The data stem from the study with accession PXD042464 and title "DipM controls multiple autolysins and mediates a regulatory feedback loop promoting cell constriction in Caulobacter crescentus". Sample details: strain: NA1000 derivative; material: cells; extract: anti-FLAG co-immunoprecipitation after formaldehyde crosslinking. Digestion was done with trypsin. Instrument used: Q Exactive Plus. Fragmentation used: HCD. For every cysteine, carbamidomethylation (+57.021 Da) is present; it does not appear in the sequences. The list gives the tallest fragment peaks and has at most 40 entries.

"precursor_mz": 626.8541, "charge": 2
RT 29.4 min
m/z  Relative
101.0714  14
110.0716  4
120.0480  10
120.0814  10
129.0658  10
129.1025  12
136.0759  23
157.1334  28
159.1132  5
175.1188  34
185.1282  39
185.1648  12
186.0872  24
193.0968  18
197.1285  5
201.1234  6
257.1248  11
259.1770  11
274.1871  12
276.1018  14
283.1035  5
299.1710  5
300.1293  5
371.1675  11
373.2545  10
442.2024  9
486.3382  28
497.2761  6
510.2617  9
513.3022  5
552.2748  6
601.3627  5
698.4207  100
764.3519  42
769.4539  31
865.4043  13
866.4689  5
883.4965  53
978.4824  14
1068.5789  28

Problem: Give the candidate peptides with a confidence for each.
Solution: IAGQNAPDLVVR (high, 99%)

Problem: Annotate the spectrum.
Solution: 698.42 = y6, 883.50 = y8, 185.13 = b2, 175.12 = y1, 769.45 = y7, 486.34 = y4, 1068.58 = y10, 157.13 = a2, 186.09 = internal GQ, 101.07 = imm(Q), 274.19 = y2, 257.12 = internal AGQ, 371.17 = internal AGQN, 373.25 = y3, 129.07 = internal AG, 497.28 = y9-H2O++, 866.47 = y8-NH3, 300.13 = internal GQN, 601.36 = y5

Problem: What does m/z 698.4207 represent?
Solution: At m/z 698.4207: y6, corresponding to the last 6 residues (PDLVVR), charge 1+.

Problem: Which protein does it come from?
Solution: Multimodular transpeptidase-transglycosylase PbpC (pbpC, A0A0H3CES2), residues 360 to 371.

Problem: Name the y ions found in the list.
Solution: y1, y2, y3, y4, y5, y6, y7, y8 and y10.

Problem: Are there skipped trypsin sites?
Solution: No missed sites.